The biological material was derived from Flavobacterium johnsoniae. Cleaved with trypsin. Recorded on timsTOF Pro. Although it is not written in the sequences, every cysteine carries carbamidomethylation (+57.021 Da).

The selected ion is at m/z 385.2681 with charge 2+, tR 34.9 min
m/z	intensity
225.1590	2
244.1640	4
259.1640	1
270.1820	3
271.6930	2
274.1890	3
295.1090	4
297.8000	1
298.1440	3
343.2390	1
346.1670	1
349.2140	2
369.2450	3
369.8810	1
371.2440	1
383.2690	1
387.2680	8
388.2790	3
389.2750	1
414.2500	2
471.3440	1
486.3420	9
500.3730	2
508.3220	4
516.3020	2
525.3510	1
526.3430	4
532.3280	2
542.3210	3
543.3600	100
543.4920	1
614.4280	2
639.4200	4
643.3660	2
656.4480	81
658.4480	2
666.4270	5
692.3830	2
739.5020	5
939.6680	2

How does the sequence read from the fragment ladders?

The precursor, m/z 385.2681 with charge state 2+, has neutral mass 768.522 Da.

y ladder as read from the C-terminus, with water plus a proton (19.018) as the base:
y2 274.1890: +255.1712 = a mass that would fit R + V
y3 387.2680: +113.0790 = L/I
y4 486.3420: +99.0740 = V
y5 543.3600: +57.0180 = G
y6 656.4480: +113.0880 = L/I
Remainder from the last y ion to MH+: 113.08 = L/I

These singly charged ions give only part of the sequence: LLGVL[255.1712 Da]. L is written for L/I.

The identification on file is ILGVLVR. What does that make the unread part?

255.1712 Da is VR, whose residues add up to 255.170.
Total: 768.522 Da calculated, 768.522 Da from the precursor.

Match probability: 99%
Annotated peaks: 270.1820 (int. LGV), 274.1890 (y2), 383.2690 (b4), 387.2680 (y3), 486.3420 (y4), 526.3430 (y5-NH3), 543.3600 (y5), 639.4200 (y6-NH3), 656.4480 (y6)